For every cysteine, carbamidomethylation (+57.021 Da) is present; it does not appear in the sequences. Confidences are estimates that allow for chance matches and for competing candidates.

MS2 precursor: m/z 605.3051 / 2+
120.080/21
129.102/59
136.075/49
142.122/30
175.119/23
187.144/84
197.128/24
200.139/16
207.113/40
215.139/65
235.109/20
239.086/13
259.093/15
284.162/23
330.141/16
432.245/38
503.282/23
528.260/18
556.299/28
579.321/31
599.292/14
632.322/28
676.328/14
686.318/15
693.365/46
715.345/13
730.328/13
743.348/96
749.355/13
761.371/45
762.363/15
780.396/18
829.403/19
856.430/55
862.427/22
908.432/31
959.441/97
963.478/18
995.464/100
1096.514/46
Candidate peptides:
1) ITSFEEAKGLD - 99%
Mass error: +2.6 ppm | Share of listed intensity explained: 47% | Bonds covered: 8 of 10 | Species: Homo sapiens | Neutral mass: 1208.596 Da
Assigned peaks:
Imm-F 120.080
a_2 187.144
b_2-H2O 197.128
AK internal 200.139
SF-CO internal 207.113
b_2 215.139
SF internal 235.109
EE internal 259.093
b_3-H2O 284.162
y_4 432.245
y_5 503.282
y_6 632.322
y_7 761.371
y_8 908.432
b_9 963.478
y_9 995.464
y_10 1096.514

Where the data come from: The sample derives from Homo sapiens. The proteins were cleaved with trypsin. Spectra from Orbitrap Eclipse, fragmentation method HCD.